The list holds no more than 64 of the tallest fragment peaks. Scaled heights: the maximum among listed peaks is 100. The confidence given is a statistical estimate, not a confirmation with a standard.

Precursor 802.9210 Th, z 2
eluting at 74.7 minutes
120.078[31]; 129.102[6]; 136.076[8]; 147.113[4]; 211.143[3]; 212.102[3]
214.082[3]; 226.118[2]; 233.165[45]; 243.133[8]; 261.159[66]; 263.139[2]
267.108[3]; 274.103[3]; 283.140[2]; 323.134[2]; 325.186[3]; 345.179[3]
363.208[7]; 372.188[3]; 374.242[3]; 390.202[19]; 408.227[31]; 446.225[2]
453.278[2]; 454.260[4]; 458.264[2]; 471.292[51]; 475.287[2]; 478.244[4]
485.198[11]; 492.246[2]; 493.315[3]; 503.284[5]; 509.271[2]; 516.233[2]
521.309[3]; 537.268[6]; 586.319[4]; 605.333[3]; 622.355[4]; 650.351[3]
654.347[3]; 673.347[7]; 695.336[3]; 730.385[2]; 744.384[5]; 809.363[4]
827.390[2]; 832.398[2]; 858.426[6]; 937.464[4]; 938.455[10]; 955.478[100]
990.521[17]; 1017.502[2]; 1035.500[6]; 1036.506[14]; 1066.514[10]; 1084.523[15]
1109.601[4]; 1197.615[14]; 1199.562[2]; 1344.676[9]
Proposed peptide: FLFLEPNASDPLNK (firm, 99%)
Chemical formula: C75H113N17O22; Calculated mass: 1603.8246 Da; Precursor mass error: +1.8 ppm; Backbone bonds with an ion: 12 of 13; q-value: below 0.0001; Source protein: NEDD8-conjugating enzyme UBC12 (SMACR_03110, A0A8S9A1D2); Location: 136-149; Species: Sordaria macrospora; Precursor neutral mass: 1603.827 Da; Cleavage: one end was not made by the enzyme; Stretches of unproven order: F1-L2
Interpreted peaks:
mz,ion
120.08,imm F
129.10,y1-H2O
147.11,y1
211.14,int(PL)
212.10,int(PN)
233.17,a2
243.13,int(LE)
261.16,b2
274.10,int(ASD)
283.14,int(PNA)
325.19,int(PLN)
372.19,int(FLE-H2O)
374.24,y3
390.20,int(FLE)
408.23,b3
453.28,y4-H2O
454.26,y4-NH3
471.29,y4
478.24,y9++
485.20,int(PNASD)
493.32,a4
503.28,int(LFLE)
521.31,b4
586.32,y5
622.36,a5
650.35,b5
673.35,y6
744.38,y7
858.43,y8
937.46,y9-H2O
938.46,y9-NH3
955.48,y9
1066.51,y10-H2O
1084.52,y10
1197.62,y11
1344.68,b12

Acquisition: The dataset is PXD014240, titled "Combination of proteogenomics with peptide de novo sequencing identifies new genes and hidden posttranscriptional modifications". The sample was taken from Sordaria macrospora. Conditions of this sample: strain: R19027 (wild type); genotype: wild type; genome: PRJNA391581; material: mycelium; time: 7 days; medium: BMM liquid medium; method: trypsin digestion, pH 8. Digest: trypsin.